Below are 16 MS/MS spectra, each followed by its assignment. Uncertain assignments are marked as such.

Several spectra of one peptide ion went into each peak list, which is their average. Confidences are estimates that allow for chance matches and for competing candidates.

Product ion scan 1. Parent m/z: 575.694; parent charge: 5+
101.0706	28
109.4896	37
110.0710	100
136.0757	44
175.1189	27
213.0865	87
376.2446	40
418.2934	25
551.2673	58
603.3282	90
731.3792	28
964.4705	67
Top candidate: [iTRAQ8plex]-AQEEMAHLLYGADPDVVQPMTVR
Chance of being right: 0.90
Peaks accounted for:
101.0706	28	Q immonium
109.4896	37	none
110.0710	100	H immonium
136.0757	44	Y immonium
175.1189	27	y1
213.0865	87	internal DP
376.2446	40	none
418.2934	25	none
551.2673	58	b7^2
603.3282	90	y5
731.3792	28	y6
964.4705	67	b6

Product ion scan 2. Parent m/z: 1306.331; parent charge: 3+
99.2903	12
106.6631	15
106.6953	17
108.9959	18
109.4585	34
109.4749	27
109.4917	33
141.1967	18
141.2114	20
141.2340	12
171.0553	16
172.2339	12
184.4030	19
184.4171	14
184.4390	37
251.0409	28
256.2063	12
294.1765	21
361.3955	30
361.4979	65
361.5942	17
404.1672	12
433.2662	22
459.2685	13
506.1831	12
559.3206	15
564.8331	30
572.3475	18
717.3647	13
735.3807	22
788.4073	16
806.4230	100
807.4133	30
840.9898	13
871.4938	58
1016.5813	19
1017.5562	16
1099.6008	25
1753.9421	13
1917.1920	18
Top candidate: [iTRAQ8plex]-QSQSAPLTVEEQIMTIYTGTN[Deamidated]GYLDGLEIGQVR
Chance of being right: 0.75
Runners-up: [iTRAQ8plex]-QSQSAPLTVEEQ[Deamidated]IMTIYTGTNGYLDGLEIGQVR (prob. 0.15)
The doubt is over which residue is modified.
Peaks accounted for (first sequence):
99.2903	12	none
106.6631	15	none
106.6953	17	none
108.9959	18	none
109.4585	34	none
109.4749	27	none
109.4917	33	none
141.1967	18	none
141.2114	20	none
141.2340	12	none
171.0553	16	none
172.2339	12	none
184.4030	19	none
184.4171	14	none
184.4390	37	none
251.0409	28	none
256.2063	12	none
294.1765	21	none
361.3955	30	none
361.4979	65	none
361.5942	17	none
404.1672	12	none
433.2662	22	b1
459.2685	13	y4
506.1831	12	none
559.3206	15	none
564.8331	30	none
572.3475	18	y5
717.3647	13	b4-18
735.3807	22	b4
788.4073	16	b5-18
806.4230	100	b5
807.4133	30	b5 isotope
840.9898	13	none
871.4938	58	y8
1016.5813	19	none
1017.5562	16	none
1099.6008	25	y10
1753.9421	13	none
1917.1920	18	none

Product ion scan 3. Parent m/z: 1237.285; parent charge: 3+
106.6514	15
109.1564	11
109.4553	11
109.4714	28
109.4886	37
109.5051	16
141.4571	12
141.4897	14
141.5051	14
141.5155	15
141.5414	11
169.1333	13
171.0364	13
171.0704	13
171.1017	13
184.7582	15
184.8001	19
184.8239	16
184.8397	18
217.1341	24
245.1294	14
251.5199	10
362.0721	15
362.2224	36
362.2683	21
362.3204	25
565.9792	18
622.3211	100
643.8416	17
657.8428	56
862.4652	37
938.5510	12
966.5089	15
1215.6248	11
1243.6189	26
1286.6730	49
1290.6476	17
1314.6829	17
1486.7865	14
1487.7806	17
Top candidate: [iTRAQ8plex]-YRPSSAYNAPFYTTN[Deamidated]GGAPVSNNISSLTIGER
Chance of being right: 0.60
Peaks accounted for:
106.6514	15	none
109.1564	11	none
109.4553	11	none
109.4714	28	none
109.4886	37	none
109.5051	16	none
141.4571	12	none
141.4897	14	none
141.5051	14	none
141.5155	15	none
141.5414	11	none
169.1333	13	none
171.0364	13	none
171.0704	13	none
171.1017	13	none
184.7582	15	none
184.8001	19	none
184.8239	16	none
184.8397	18	none
217.1341	24	none
245.1294	14	none
251.5199	10	none
362.0721	15	none
362.2224	36	none
362.2683	21	none
362.3204	25	none
565.9792	18	none
622.3211	100	b8^2
643.8416	17	none
657.8428	56	b9^2
862.4652	37	y8
938.5510	12	none
966.5089	15	b6
1215.6248	11	none
1243.6189	26	b8
1286.6730	49	a9
1290.6476	17	y12
1314.6829	17	b9
1486.7865	14	y14
1487.7806	17	y14 isotope

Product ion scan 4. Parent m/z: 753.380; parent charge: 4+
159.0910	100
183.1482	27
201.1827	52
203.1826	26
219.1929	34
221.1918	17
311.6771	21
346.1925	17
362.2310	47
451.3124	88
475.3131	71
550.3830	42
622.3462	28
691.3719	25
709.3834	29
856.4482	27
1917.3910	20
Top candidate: [iTRAQ8plex]-GLM[Oxidation]SFPLDGN[Deamidated]NSTDFIEDWVK[iTRAQ8plex]
Chance of being right: 0.45
Runners-up: [iTRAQ8plex]-GLM[Oxidation]SFPLDGNN[Deamidated]STDFIEDWVK[iTRAQ8plex] (prob. 0.45)
The doubt is over which residue is modified.
Peaks accounted for (first sequence):
159.0910	100	W immonium
183.1482	27	none
201.1827	52	none
203.1826	26	none
219.1929	34	none
221.1918	17	none
311.6771	21	none
346.1925	17	none
362.2310	47	b1
451.3124	88	y1
475.3131	71	b2
550.3830	42	y2
622.3462	28	b3
691.3719	25	b4-18
709.3834	29	b4
856.4482	27	b5
1917.3910	20	none

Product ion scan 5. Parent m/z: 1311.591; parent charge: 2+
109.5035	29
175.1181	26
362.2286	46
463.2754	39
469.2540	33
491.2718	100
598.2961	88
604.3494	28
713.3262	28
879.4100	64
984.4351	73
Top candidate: [iTRAQ8plex]-GEIC[Carbamidomethyl]DINGTC[Carbamidomethyl]VDAAEDEFFR
Chance of being right: 0.90
Peaks accounted for:
109.5035	29	none
175.1181	26	y1
362.2286	46	b1
463.2754	39	a2
469.2540	33	y3
491.2718	100	b2
598.2961	88	y4
604.3494	28	b3
713.3262	28	y5
879.4100	64	b5
984.4351	73	y8

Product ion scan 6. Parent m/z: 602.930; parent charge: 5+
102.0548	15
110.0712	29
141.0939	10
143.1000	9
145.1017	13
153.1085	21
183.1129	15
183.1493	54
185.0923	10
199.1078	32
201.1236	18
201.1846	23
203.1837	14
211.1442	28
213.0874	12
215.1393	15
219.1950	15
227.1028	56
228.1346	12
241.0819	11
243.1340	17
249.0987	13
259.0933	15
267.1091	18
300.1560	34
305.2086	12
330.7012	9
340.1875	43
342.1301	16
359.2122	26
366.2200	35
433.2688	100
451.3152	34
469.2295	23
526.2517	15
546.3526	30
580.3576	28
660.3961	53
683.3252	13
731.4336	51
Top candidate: [iTRAQ8plex]-QLNAPLEEVDPEIADIIEHEK[iTRAQ8plex]
Chance of being right: 0.90
Peaks accounted for:
102.0548	15	E immonium
110.0712	29	H immonium
141.0939	10	none
143.1000	9	none
145.1017	13	none
153.1085	21	none
183.1129	15	none
183.1493	54	none
185.0923	10	none
199.1078	32	none
201.1236	18	none
201.1846	23	none
203.1837	14	none
211.1442	28	none
213.0874	12	none
215.1393	15	none
219.1950	15	none
227.1028	56	none
228.1346	12	none
241.0819	11	none
243.1340	17	none
249.0987	13	none
259.0933	15	none
267.1091	18	none
300.1560	34	internal IAD
305.2086	12	tag ion
330.7012	9	none
340.1875	43	internal PLE
342.1301	16	internal DPE
359.2122	26	y3^2
366.2200	35	none
433.2688	100	b1
451.3152	34	y1
469.2295	23	internal PLEE
526.2517	15	internal PEIAD
546.3526	30	b2
580.3576	28	y2
660.3961	53	b3
683.3252	13	internal PLEEVD
731.4336	51	b4

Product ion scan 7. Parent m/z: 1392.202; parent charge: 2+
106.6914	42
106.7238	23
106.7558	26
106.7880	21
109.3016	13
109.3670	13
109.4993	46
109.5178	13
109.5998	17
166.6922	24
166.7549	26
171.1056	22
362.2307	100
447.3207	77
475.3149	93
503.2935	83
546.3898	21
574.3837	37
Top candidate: [iTRAQ8plex]-GLVPLVGSYDESWC[Carbamidomethyl]QGLDGLASR
Chance of being right: 0.60
Peaks accounted for:
106.6914	42	none
106.7238	23	none
106.7558	26	none
106.7880	21	none
109.3016	13	none
109.3670	13	none
109.4993	46	none
109.5178	13	none
109.5998	17	none
166.6922	24	none
166.7549	26	none
171.1056	22	none
362.2307	100	b1
447.3207	77	a2
475.3149	93	b2
503.2935	83	y5
546.3898	21	a3
574.3837	37	b3

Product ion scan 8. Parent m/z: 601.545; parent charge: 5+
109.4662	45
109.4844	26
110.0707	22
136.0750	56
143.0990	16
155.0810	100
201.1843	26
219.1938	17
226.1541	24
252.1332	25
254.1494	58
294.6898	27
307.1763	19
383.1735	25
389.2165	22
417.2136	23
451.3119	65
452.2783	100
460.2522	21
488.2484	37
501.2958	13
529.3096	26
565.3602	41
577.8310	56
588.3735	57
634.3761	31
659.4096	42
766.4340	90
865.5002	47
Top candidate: [iTRAQ8plex]-FLSNVPGVYAIGDVIPGPMLAHK[iTRAQ8plex]
Chance of being right: 0.90
Peaks accounted for:
109.4662	45	none
109.4844	26	none
110.0707	22	H immonium
136.0750	56	Y immonium
143.0990	16	none
155.0810	100	internal PG
201.1843	26	none
219.1938	17	none
226.1541	24	none
252.1332	25	internal PGP
254.1494	58	internal VPG
294.6898	27	y2^2
307.1763	19	none
383.1735	25	internal PGPM
389.2165	22	none
417.2136	23	internal PGVY
451.3119	65	y1
452.2783	100	b1
460.2522	21	none
488.2484	37	internal PGVYA
501.2958	13	none
529.3096	26	y7^2
565.3602	41	b2
577.8310	56	y8^2
588.3735	57	y2
634.3761	31	y9^2
659.4096	42	y3
766.4340	90	b4
865.5002	47	b5

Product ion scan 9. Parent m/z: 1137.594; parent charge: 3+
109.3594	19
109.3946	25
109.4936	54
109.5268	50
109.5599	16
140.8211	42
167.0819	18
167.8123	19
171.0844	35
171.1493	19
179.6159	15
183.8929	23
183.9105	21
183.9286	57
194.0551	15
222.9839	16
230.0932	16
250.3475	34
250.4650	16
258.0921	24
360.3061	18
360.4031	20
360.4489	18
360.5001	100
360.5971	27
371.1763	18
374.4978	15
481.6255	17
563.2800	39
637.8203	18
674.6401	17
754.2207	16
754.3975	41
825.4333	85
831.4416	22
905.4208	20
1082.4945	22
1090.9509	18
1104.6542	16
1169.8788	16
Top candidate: [iTRAQ8plex]-GTSFGAPC[Carbamidomethyl]LLENVLAEM[Oxidation]VISAVPSIEMVR
Chance of being right: 0.55
Peaks accounted for:
109.3594	19	none
109.3946	25	none
109.4936	54	none
109.5268	50	none
109.5599	16	none
140.8211	42	none
167.0819	18	none
167.8123	19	none
171.0844	35	none
171.1493	19	none
179.6159	15	none
183.8929	23	none
183.9105	21	none
183.9286	57	none
194.0551	15	none
222.9839	16	none
230.0932	16	none
250.3475	34	none
250.4650	16	none
258.0921	24	none
360.3061	18	none
360.4031	20	none
360.4489	18	none
360.5001	100	none
360.5971	27	none
371.1763	18	none
374.4978	15	none
481.6255	17	none
563.2800	39	none
637.8203	18	none
674.6401	17	none
754.2207	16	none
754.3975	41	b5
825.4333	85	b6
831.4416	22	y7
905.4208	20	none
1082.4945	22	b8
1090.9509	18	none
1104.6542	16	none
1169.8788	16	none

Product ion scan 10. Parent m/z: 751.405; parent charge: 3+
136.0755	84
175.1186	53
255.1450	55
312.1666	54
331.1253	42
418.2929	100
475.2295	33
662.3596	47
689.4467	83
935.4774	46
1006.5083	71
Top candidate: [iTRAQ8plex]-LTGITGGDQVAAAMGIYGPR
Chance of being right: 0.90
Peaks accounted for:
136.0755	84	Y immonium
175.1186	53	y1
255.1450	55	y2-17
312.1666	54	y3-17
331.1253	42	internal TGGD
418.2929	100	b1
475.2295	33	y4-17
662.3596	47	y6
689.4467	83	b4
935.4774	46	y9
1006.5083	71	y10

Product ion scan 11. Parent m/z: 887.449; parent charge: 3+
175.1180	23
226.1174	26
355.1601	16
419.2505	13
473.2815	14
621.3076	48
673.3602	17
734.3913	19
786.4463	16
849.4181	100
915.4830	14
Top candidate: [iTRAQ8plex]-NSDIDPQEAQ[Deamidated]QTLEIAEANLR
Chance of being right: 0.30
Runners-up: [iTRAQ8plex]-NSDIDPQEAQQ[Deamidated]TLEIAEANLR (prob. 0.30); [iTRAQ8plex]-NSDIDPQ[Deamidated]EAQQTLEIAEANLR (prob. 0.30)
The doubt is over which residue is modified.
Peaks accounted for (first sequence):
175.1180	23	y1
226.1174	26	internal PQ
355.1601	16	internal PQE
419.2505	13	b1
473.2815	14	y4
621.3076	48	b3
673.3602	17	y6
734.3913	19	b4
786.4463	16	y7
849.4181	100	b5
915.4830	14	y8

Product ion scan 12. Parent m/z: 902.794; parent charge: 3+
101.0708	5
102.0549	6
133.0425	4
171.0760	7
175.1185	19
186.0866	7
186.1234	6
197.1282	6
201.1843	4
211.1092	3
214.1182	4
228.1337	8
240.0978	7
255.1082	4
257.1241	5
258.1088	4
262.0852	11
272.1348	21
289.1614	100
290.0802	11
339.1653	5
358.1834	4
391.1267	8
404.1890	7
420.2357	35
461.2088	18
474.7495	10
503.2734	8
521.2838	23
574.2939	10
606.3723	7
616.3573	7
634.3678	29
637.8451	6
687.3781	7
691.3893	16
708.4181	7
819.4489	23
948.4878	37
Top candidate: [iTRAQ8plex]-DTLGQEINVTC[Carbamidomethyl]EVQQLLGN[Deamidated]NR
Chance of being right: 0.98
Peaks accounted for:
101.0708	5	Q immonium
102.0549	6	E immonium
133.0425	4	C(cam) immonium
171.0760	7	none
175.1185	19	y1
186.0866	7	internal GQ
186.1234	6	internal NV-28
197.1282	6	none
201.1843	4	none
211.1092	3	none
214.1182	4	internal NV
228.1337	8	internal IN
240.0978	7	internal QE-18
255.1082	4	none
257.1241	5	internal QQ
258.1088	4	internal QE
262.0852	11	internal TC[Carbamidomethyl]
272.1348	21	y2-17
289.1614	100	y2
290.0802	11	internal C[Carbamidomethyl]E
339.1653	5	none
358.1834	4	none
391.1267	8	internal TC[Carbamidomethyl]E
404.1890	7	y3
420.2357	35	b1
461.2088	18	y4
474.7495	10	none
503.2734	8	b2-18
521.2838	23	b2
574.2939	10	y5
606.3723	7	a3
616.3573	7	b3-18
634.3678	29	b3
637.8451	6	none
687.3781	7	y6
691.3893	16	b4
708.4181	7	none
819.4489	23	b5
948.4878	37	b6

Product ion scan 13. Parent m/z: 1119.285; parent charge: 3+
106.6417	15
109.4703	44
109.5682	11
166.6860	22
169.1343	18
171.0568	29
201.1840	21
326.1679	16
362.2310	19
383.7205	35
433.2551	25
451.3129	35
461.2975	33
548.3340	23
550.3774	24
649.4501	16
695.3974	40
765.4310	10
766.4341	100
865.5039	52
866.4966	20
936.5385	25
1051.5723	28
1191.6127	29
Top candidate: [iTRAQ8plex]-GVSFAVADASILGAPVESM[Oxidation]TLNQQVVK[iTRAQ8plex]
Chance of being right: 0.90
Peaks accounted for:
106.6417	15	none
109.4703	44	none
109.5682	11	none
166.6860	22	none
169.1343	18	none
171.0568	29	none
201.1840	21	none
326.1679	16	internal PVE
362.2310	19	b1
383.7205	35	none
433.2551	25	none
451.3129	35	y1
461.2975	33	b2
548.3340	23	b3
550.3774	24	y2
649.4501	16	y3
695.3974	40	b4
765.4310	10	none
766.4341	100	b5
865.5039	52	b6
866.4966	20	b6 isotope
936.5385	25	b7
1051.5723	28	b8
1191.6127	29	b10-18

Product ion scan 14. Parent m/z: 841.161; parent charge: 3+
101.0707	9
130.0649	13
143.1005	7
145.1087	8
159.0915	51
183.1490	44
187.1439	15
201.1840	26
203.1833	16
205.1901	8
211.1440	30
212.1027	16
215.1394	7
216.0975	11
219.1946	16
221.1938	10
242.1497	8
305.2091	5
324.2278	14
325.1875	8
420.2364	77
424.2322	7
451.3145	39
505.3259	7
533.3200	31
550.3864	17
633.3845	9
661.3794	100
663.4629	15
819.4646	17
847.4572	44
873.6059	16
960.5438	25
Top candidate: [iTRAQ8plex]-DIQWLQTITNMPILVK[iTRAQ8plex]
Chance of being right: 0.99
Peaks accounted for:
101.0707	9	Q immonium
130.0649	13	none
143.1005	7	none
145.1087	8	none
159.0915	51	W immonium
183.1490	44	internal PI-28
187.1439	15	internal TI-28
201.1840	26	none
203.1833	16	none
205.1901	8	none
211.1440	30	internal PI
212.1027	16	none
215.1394	7	internal TI
216.0975	11	internal TN
219.1946	16	none
221.1938	10	none
242.1497	8	internal IQ
305.2091	5	tag ion
324.2278	14	internal PIL
325.1875	8	none
420.2364	77	b1
424.2322	7	none
451.3145	39	y1
505.3259	7	a2
533.3200	31	b2
550.3864	17	y2
633.3845	9	a3
661.3794	100	b3
663.4629	15	y3
819.4646	17	a4
847.4572	44	b4
873.6059	16	y5
960.5438	25	b5

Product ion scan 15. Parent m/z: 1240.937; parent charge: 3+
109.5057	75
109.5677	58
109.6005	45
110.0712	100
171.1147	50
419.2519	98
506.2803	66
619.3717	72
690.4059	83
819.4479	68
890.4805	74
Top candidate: [iTRAQ8plex]-NSLAEAVVEGTGDHC[Carbamidomethyl]C[Carbamidomethyl]EYMTGGC[Carbamidomethyl]VVVLGK[iTRAQ8plex]
Chance of being right: 0.60
Peaks accounted for:
109.5057	75	none
109.5677	58	none
109.6005	45	none
110.0712	100	H immonium
171.1147	50	internal AV
419.2519	98	b1
506.2803	66	b2
619.3717	72	b3
690.4059	83	b4
819.4479	68	b5
890.4805	74	b6

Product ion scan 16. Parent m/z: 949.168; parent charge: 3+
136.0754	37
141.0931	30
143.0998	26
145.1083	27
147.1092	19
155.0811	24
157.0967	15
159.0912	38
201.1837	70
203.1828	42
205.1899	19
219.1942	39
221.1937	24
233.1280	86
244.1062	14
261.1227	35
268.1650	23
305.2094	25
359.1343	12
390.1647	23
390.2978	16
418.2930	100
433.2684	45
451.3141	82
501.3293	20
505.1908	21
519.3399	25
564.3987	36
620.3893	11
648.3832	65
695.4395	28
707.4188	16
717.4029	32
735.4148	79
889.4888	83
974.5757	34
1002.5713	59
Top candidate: [iTRAQ8plex]-LTESPGLINSSPYEDGWMIK[iTRAQ8plex]
Chance of being right: 0.90
Peaks accounted for:
136.0754	37	Y immonium
141.0931	30	none
143.0998	26	none
145.1083	27	none
147.1092	19	none
155.0811	24	internal PG
157.0967	15	none
159.0912	38	W immonium
201.1837	70	none
203.1828	42	none
205.1899	19	none
219.1942	39	none
221.1937	24	none
233.1280	86	internal PY-28
244.1062	14	internal GW
261.1227	35	internal PY
268.1650	23	internal PGL
305.2094	25	tag ion
359.1343	12	internal DGW
390.1647	23	internal PYE
390.2978	16	a1
418.2930	100	b1
433.2684	45	none
451.3141	82	y1
501.3293	20	b2-18
505.1908	21	internal PYED
519.3399	25	b2
564.3987	36	y2
620.3893	11	a3
648.3832	65	b3
695.4395	28	y3
707.4188	16	a4
717.4029	32	b4-18
735.4148	79	b4
889.4888	83	b6
974.5757	34	a7
1002.5713	59	b7

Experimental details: Sample from Arabidopsis thaliana. The data were collected using HCD fragmentation.